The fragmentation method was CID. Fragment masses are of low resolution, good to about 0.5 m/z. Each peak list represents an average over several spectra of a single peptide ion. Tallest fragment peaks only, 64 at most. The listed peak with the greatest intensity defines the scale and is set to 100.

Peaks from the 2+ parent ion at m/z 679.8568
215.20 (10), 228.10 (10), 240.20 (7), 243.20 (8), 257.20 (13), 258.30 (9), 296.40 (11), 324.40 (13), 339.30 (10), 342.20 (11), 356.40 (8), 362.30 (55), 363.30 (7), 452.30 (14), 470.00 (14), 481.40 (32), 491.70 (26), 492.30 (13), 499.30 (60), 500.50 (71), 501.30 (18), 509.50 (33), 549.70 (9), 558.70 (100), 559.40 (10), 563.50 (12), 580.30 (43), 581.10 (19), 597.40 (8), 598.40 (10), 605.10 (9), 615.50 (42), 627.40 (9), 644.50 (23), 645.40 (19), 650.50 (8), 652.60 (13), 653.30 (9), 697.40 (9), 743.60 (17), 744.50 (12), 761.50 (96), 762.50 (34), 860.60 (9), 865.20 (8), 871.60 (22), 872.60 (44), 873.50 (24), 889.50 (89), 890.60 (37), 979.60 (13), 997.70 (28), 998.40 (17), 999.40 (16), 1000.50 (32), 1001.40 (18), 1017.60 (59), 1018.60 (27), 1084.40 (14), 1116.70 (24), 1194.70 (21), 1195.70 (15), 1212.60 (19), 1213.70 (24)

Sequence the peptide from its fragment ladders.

The precursor at m/z 679.8568, charge 2+, has a neutral mass of 1357.699 Da.

Reading the y ions from the C-terminus, with water plus a proton (19.018) as the start:
y? 362.30: +343.28 = an open gap
y? 499.30: +137.00 = H
y? 761.50: +262.20 = a gap (could be D + F, or D + M(+15.99), or M + M, or V + Y, in either order)
y? 889.50: +128.00 = K/Q
y? 1017.60: +128.10 = K/Q
y? 1116.70: +99.10 = V
Between the last y ion and the whole peptide (MH+): 242.01 = a gap (could be E + L/I, or K/Q + N, in either order)

From a start of one proton (1.007), the b ions read from the N-terminal end:
b2 243.20: +242.19 = a gap (could be E + L/I, or K/Q + N, in either order)
b3 342.20: +99.00 = V
b5 598.40: +256.20 = a mass that would fit K/Q + K/Q
b6 697.40: +99.00 = V
b7 860.60: +163.20 = Y
b8 997.70: +137.10 = H
b10 1212.60: +214.90 = a gap (could be K/Q + S, or N + T, in either order)
Delta mass, final b ion to full peptide (MH+ minus water): 128.10 = K/Q

That gives [242.19]V(K/Q)(K/Q)VYH[214.90](K/Q); these steps do not settle the rest.

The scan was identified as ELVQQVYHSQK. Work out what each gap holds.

- EL: calculated 242.127, observed 242.19
- SQ: calculated 215.091, observed 214.90
The peptide's calculated mass is 1357.699 Da.

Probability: 99%
Ions assigned: {"215.20": "a(2)", "243.20": "b(2)", "257.20": "y(2)-H2O", "342.20": "b(3)", "362.30": "y(3)", "363.30": "y(3) isotope", "452.30": "b(4)-H2O", "499.30": "y(4)", "509.50": "y(8)++", "558.70": "y(9)++", "580.30": "b(5)-H2O", "598.40": "b(5)", "615.50": "y(10)++", "697.40": "b(6)", "761.50": "y(6)", "762.50": "y(6) isotope", "860.60": "b(7)", "889.50": "y(7)", "890.60": "y(7) isotope", "979.60": "b(8)-H2O", "997.70": "b(8)", "1017.60": "y(8)", "1018.60": "y(8) isotope", "1116.70": "y(9)", "1194.70": "b(10)-H2O", "1212.60": "b(10)"}